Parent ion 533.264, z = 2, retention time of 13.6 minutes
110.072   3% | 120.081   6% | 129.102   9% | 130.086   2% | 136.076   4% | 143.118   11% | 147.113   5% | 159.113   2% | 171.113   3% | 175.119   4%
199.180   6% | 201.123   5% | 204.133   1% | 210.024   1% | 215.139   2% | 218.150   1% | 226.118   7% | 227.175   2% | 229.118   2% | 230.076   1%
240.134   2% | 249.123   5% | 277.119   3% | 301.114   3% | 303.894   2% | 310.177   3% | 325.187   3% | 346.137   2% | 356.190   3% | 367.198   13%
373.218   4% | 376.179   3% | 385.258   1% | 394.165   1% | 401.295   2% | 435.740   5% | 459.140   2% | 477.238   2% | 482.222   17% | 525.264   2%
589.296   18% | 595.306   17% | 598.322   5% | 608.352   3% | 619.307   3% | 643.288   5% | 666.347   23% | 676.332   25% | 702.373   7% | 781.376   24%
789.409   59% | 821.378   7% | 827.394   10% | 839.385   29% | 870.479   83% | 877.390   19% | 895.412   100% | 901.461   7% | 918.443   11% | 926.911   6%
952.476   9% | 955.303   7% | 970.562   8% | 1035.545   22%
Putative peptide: FESISEPTR
Match confidence: 99%
PTMs: none
Elemental formula: C46H72N12O17
Intensity explained: 19%
Cleavages seen: 6 of 8
Protein: Mitochondrial carrier protein (PPAR00522_LOCUS8635, A0A7S0UYC6)
Observed mass: 1064.513 Da
Peak identities:
110.072   3% "?" | 120.081   6% "F immonium" | 129.102   9% "?" | 130.086   2% "?" | 136.076   4% "?" | 143.118   11% "?" | 147.113   5% "?" | 159.113   2% "?" | 171.113   3% "?" | 175.119   4% "y1"
199.180   6% "?" | 201.123   5% "?" | 204.133   1% "?" | 210.024   1% "?" | 215.139   2% "?" | 218.150   1% "?" | 226.118   7% "?" | 227.175   2% "?" | 229.118   2% "?" | 230.076   1% "?"
240.134   2% "?" | 249.123   5% "a2" | 277.119   3% "b2" | 301.114   3% "?" | 303.894   2% "?" | 310.177   3% "?" | 325.187   3% "?" | 346.137   2% "b3-18" | 356.190   3% "y3-17" | 367.198   13% "?"
373.218   4% "y3" | 376.179   3% "?" | 385.258   1% "?" | 394.165   1% "?" | 401.295   2% "?" | 435.740   5% "?" | 459.140   2% "?" | 477.238   2% "b4" | 482.222   17% "?" | 525.264   2% "?"
589.296   18% "y5" | 595.306   17% "?" | 598.322   5% "?" | 608.352   3% "?" | 619.307   3% "?" | 643.288   5% "?" | 666.347   23% "?" | 676.332   25% "?" | 702.373   7% "y6" | 781.376   24% "?"
789.409   59% "y7" | 821.378   7% "?" | 827.394   10% "?" | 839.385   29% "?" | 870.479   83% "?" | 877.390   19% "?" | 895.412   100% "?" | 901.461   7% "?" | 918.443   11% "y8" | 926.911   6% "?"
952.476   9% "?" | 955.303   7% "?" | 970.562   8% "?" | 1035.545   22% "?"

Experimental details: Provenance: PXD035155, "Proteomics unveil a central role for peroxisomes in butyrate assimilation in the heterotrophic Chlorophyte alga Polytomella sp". Source organism: Polytomella sp. SAG 198.80. Total cell proteins stacked in 12% SDS-PAGE, in-gel trypsin digestion; nanoLC-MS/MS on Ultimate 3000 RSLCnano with C18 column (80 min gradient) and Q Exactive HF; label-free MS1 quantification. Sample conditions: strain: SAG 198.80; material: cells; medium: HBP medium with butyrate (1 gC/L); time: exponential growth phase. Digest: trypsin. The instrument was Q Exactive HF.